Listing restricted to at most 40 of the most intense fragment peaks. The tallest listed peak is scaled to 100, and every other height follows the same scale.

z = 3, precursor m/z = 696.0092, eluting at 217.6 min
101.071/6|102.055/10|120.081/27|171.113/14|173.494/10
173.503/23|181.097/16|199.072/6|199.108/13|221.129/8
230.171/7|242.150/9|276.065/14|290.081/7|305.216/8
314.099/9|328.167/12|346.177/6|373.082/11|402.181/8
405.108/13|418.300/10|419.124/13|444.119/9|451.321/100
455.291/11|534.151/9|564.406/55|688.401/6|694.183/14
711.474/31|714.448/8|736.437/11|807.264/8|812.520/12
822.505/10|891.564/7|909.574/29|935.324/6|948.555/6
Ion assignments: y1 +K(+304.21) = 451.321 | y2 +I = 564.406 | y3 +F = 711.474 | y4 +T = 812.520 | y5 +P = 909.574 | y5++ = 455.291 | b2 +DC(+57.02) = 276.065 | b3 +E = 405.108 | b4 +E = 534.151 | b5 +C(+57.02) = 694.183 | b6 +I = 807.264 | b7 +Q = 935.324 | y5-H2O = 891.564 | int(PT-CO) = 171.113 | int(PT-H2O) = 181.097 | int(PT) = 199.108 | int(IQ) = 242.150 | int(C(+57.02)E) = 290.081 | int(PTF-H2O) = 328.167 | int(PTF) = 346.177 | int(C(+57.02)IQ) = 402.181 | int(C(+57.02)EE) = 419.124 | imm(Q) = 101.071 | imm(E) = 102.055 | imm(F) = 120.081 | tag ion = 305.216
Leading candidate: DC(+57.02)EEC(+57.02)IQLEPTFIK(+304.21)
Estimated probability: 99%
PTMs: carbamidomethylation on C2, carbamidomethylation on C5 and a TMTpro tag on K14
Error: -1.2 ppm
Explained intensity: 77%
Bond coverage: 11 of 13
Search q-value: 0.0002
Measured neutral mass: 2085.006 Da
Residues whose order the peaks leave open: D1-C2, L8-E9

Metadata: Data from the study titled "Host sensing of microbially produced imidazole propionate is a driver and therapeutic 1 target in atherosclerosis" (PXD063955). Organism(s): Mus musculus. Proteolytic enzyme: trypsin. The mass spectrometer used was Orbitrap Fusion, with HCD as the fragmentation method.